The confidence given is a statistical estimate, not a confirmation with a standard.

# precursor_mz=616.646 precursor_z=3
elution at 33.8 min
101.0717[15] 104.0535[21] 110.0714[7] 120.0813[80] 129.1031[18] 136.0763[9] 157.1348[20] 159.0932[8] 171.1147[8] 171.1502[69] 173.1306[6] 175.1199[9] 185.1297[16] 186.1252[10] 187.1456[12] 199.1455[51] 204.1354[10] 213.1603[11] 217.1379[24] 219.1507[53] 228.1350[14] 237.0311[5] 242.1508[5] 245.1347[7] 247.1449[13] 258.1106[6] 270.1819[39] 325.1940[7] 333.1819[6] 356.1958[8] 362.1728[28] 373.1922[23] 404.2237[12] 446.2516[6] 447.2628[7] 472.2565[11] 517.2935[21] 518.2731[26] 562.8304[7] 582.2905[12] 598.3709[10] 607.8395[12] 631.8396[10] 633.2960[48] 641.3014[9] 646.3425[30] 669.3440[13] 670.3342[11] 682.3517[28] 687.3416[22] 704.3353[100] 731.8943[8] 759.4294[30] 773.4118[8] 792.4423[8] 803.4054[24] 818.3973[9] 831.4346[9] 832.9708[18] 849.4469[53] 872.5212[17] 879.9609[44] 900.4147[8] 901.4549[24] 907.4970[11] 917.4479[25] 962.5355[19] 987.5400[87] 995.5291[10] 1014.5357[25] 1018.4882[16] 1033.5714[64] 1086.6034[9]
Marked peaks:
mz,ion
175.1199,y1
404.2237,y4
518.2731,y5
633.2960,y6
704.3353,y7
803.4054,y8
917.4479,y9
245.1347,b2
373.1922,b3
472.2565,b4
687.3416,b6
818.3973,b7
900.4147,y9-NH3
669.3440,b6-H2O
670.3342,b6-NH3
217.1379,a2
356.1958,internal-QVQ
101.0717,imm. Q
104.0535,imm. M
Peptide call: MIQVQSMLNVADNTGAR
Probability: 99%
Next best: none close
Modifications: none
Calculated monoisotopic mass: 1846.9030 Da
Cleavages seen: 12 of 16
Protein match: Large ribosomal subunit protein uL14 (rplN, A0A1M6G8W2)
Protein positions: 1-17
Measured neutral mass: 1846.916 Da
Order not fixed by the main ion series: M1-I2, Q5-S6, T14-A16
Likely also present: VVALGFQLAEGK, charge 2, m/z 616.36; its peaks: b2 199.1455, y2 204.1354, b3 270.1819, y8 849.4469, y9 962.5355, y10 1033.5714

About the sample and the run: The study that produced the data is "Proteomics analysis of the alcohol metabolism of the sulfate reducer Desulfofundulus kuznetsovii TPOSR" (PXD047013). organism=Desulfofundulus sp. TPOSR. Sample details: strain: TPOSR (DSM 110707); genome: GCF_011393055.1; material: cells; treatment: lactate (20 mM) as electron donor; time: mid-exponential phase. Proteins were subjected to digestion with trypsin. Instrument: Orbitrap Exploris 480, HCD.